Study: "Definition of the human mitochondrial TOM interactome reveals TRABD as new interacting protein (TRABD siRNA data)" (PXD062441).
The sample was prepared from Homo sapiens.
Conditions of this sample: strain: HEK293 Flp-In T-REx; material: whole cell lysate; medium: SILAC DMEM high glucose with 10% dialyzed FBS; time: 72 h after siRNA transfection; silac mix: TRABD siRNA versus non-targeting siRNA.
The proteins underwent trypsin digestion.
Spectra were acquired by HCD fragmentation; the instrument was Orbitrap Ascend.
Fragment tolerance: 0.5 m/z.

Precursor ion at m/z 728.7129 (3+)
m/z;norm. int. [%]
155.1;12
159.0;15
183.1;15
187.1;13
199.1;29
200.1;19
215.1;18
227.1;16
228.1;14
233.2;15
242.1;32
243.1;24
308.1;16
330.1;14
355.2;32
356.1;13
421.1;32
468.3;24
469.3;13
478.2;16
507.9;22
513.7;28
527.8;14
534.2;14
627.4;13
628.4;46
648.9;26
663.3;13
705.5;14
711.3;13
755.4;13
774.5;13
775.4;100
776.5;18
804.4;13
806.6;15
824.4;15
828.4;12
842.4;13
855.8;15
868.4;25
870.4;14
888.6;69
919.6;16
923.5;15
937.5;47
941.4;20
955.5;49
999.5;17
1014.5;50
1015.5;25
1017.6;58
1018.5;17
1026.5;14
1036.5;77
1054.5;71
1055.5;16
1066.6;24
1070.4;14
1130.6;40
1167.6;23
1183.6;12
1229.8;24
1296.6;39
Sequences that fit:
- ILAC[Carbamidomethyl]HGTDSVLELFC[Carbamidomethyl]ILSK[Label:13C(6)15N(2)] (confidence 0.99)
Mods: carbamidomethylation on C4, carbamidomethylation on C15 and a heavy SILAC label on K19
Elemental formula: C90[13C]6H158N22[15N]2O29S2
Cleavages seen: 12 of 18
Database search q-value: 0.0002
Protein: WD repeat-containing protein 3 (WDR3, Q9UNX4)
Location: 293-311
Taxon: Homo sapiens
Neutral mass: 2183.117 Da
Peak annotations: y1 = 155.1, y2 = 242.1, y3 = 355.2, y4 = 468.3, y5 = 628.4, y6 = 775.4, y7 = 888.6, y8 = 1017.6, y9 = 1130.6, y10 = 1229.8, b2 = 227.1, b8 = 868.4, b9 = 955.5, b9(2+) = 478.2, b10 = 1054.5, b10(2+) = 527.8, b11 = 1167.6, b12 = 1296.6, b12(2+) = 648.9, b13(2+) = 705.5, y8-H2O = 999.5, b9-H2O = 937.5, a2 = 199.1, y18(2+) or b10-H2O = 1036.5, y6 M+1 = 776.5, y8 M+1 = 1018.5, b10 M+1 = 1055.5